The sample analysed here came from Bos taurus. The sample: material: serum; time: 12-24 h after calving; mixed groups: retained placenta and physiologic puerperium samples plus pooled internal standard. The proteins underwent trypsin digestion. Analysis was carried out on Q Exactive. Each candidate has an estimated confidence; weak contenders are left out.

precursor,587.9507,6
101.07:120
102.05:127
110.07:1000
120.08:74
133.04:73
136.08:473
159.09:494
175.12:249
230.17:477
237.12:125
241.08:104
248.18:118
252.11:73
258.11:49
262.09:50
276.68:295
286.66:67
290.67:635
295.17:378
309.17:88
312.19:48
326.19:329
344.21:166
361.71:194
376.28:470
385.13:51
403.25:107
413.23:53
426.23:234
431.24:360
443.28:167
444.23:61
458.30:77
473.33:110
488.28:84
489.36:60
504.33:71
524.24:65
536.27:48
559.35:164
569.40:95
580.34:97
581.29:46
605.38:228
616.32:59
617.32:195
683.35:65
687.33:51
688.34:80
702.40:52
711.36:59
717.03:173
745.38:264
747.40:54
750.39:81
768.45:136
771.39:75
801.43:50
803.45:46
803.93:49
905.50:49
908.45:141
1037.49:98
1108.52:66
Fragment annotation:
* 376.28 = y1 +K[TMT6plex]
* 504.33 = y2 +Q
* 605.38 = y3 +T
* 768.45 = y4 +Y
* 905.50 = y5 +H
* 344.21 = b1 +[TMT6plex]-N
* 431.24 = b2 +S
* 617.32 = b3 +W
* 745.38 = b4 +Q
* 413.23 = b2-H2O
* 403.25 = a2
* 252.11 = internal-HN
* 258.11 = internal-QE
* 262.09 = internal-TC[Carbamidomethyl]
* 101.07 = immonium Q
* 102.05 = immonium E
* 110.07 = immonium H
* 133.04 = immonium C(cam)
* 136.08 = immonium Y
* 159.09 = immonium W
* 230.17 = cleaved tag
Peptide: [TMT6plex]-NSWQEGDTYTC[Carbamidomethyl]VVM[Oxidation]HEALHNHYTQK[TMT6plex]
P(correct): 90%
Mods: a TMT 6/10/11-plex tag on the N-terminus, carbamidomethylation on C11, oxidation on M14 and a TMT 6/10/11-plex tag on K25
Molecular formula: C147[13C]8H230N40[15N]2O48S2
Monoisotopic mass: 3521.6498 Da
Intensity explained: 49%
Bond coverage: 9 of 24
Measured neutral mass: 3521.661 Da
Stretches of unproven order: E5-N20